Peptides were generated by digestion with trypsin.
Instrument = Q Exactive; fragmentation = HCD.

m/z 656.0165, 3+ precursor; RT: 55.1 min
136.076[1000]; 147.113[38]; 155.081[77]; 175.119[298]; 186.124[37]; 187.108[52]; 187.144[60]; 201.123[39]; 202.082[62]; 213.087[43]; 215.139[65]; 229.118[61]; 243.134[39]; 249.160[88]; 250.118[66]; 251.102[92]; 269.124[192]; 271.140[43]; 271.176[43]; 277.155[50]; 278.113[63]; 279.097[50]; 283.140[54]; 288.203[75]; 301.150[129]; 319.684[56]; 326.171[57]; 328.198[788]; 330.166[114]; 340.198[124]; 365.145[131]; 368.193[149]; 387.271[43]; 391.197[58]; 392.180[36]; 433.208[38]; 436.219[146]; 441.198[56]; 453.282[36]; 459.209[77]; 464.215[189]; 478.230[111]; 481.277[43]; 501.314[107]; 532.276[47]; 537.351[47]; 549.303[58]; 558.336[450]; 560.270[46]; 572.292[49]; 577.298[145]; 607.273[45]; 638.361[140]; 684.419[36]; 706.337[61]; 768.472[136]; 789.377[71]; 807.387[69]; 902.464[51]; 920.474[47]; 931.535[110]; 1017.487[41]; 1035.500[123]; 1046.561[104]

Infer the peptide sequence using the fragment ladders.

Taking the precursor at m/z 656.0165 with its charge of 3+, we get a neutral mass of 1965.028 Da.

The y series goes from the C-terminus, and its starting value is water plus a proton (19.018):
y1 175.119: +156.101 = R
y2 288.203: +113.084 = L/I
y3 387.271: +99.068 = V
y4 501.314: +114.043 = N
y5 558.336: +57.022 = G
y7 768.472: +210.136 = tentatively L/I + P, order unknown
y8 931.535: +163.063 = Y
y9 1046.561: +115.026 = D
MH+ exceeds the last y ion by 919.47, corresponding to residues left unassigned

The b ladder begins at 1.007 (a proton) and is read from the N-terminus:
b2 187.108: +186.101 = tentatively S + V, order unknown
b3 301.150: +114.042 = N
b4 464.215: +163.065 = Y
b5 577.298: +113.083 = L/I
b6 706.337: +129.039 = E
b7 807.387: +101.050 = T
b8 920.474: +113.087 = L/I
b9 1035.500: +115.026 = D

Sequence with mass gaps: [186.101]NYLETLDY[210.136]GNVLR. I and L are not distinguished.

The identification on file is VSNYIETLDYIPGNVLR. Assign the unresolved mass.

VS accounts for the 186.101 gap (calc. 186.100).
IP accounts for the 210.136 gap (calc. 210.137).
Calculated mass 1965.021 Da; observed 1965.028 Da.

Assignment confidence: firm
Matched peaks:
- y1, 175.119
- y2, 288.203
- y3, 387.271
- y4, 501.314
- y5, 558.336
- y6++, 328.198
- y7, 768.472
- y8, 931.535
- y9, 1046.561
- b2, 187.108
- b3, 301.150
- b4, 464.215
- b5, 577.298
- b6, 706.337
- b7, 807.387
- b8, 920.474
- b9, 1035.500
- y2-NH3, 271.176
- y6-NH3, 638.361
- y6-NH3++, 319.684
- b3-H2O, 283.140
- b5-NH3, 560.270
- b7-H2O, 789.377
- b8-H2O, 902.464
- b9-H2O, 1017.487
- a4, 436.219
- a5, 549.303
- internal-PG, 155.081
- internal-TL-CO, 187.144
- internal-LD-CO, 201.123
- internal-SN, 202.082
- internal-TL, 215.139
- internal-LD, 229.118
- internal-IE, 243.134
- internal-YI-CO, 249.160
- internal-NY-CO, 250.118
- internal-DY-CO, 251.102
- internal-PGN, 269.124
- internal-GNV, 271.140
- internal-YI, 277.155
- internal-NY, 278.113
- internal-DY, 279.097
- internal-TLD, 330.166
- internal-SNY, 365.145
- internal-PGNV, 368.193
- internal-NYI, 391.197
- internal-LDY, 392.180
- internal-ETLD, 459.209
- internal-SNYI, 478.230
- internal-PGNVL, 481.277
- imm. Y, 136.076